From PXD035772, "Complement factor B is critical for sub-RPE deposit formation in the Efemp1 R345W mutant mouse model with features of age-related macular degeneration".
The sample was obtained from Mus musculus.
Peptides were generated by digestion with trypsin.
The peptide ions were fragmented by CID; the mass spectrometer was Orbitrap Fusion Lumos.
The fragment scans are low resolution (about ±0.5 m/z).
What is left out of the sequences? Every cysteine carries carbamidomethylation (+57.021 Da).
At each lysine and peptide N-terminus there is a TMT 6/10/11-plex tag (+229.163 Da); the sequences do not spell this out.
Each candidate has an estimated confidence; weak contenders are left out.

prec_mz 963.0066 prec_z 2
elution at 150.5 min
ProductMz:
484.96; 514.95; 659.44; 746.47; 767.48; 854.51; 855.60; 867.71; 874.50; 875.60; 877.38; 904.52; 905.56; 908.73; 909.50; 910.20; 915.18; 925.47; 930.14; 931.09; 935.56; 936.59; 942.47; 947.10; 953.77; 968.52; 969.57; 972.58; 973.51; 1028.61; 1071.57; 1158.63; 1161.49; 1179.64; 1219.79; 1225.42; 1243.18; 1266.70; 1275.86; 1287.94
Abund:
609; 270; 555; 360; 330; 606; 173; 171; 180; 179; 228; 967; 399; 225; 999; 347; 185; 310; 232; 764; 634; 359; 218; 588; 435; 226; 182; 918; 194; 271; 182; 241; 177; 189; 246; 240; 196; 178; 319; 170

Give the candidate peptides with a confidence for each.
FNFESVPESPGEK (almost certain)

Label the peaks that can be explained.
659.44 [y4+]; 746.47 [y5+]; 767.48 [b4+]; 854.51 [b5+]; 855.60 [b5+ iso1]; 935.56 [b6-H2O+]; 936.59 [b6-H2O+ iso1]; 953.77 [precursor-H2O++]; 972.58 [y7+]; 973.51 [y7+ iso1]; 1071.57 [y8+]; 1158.63 [y9+]; 1179.64 [b8+]; 1266.70 [b9+]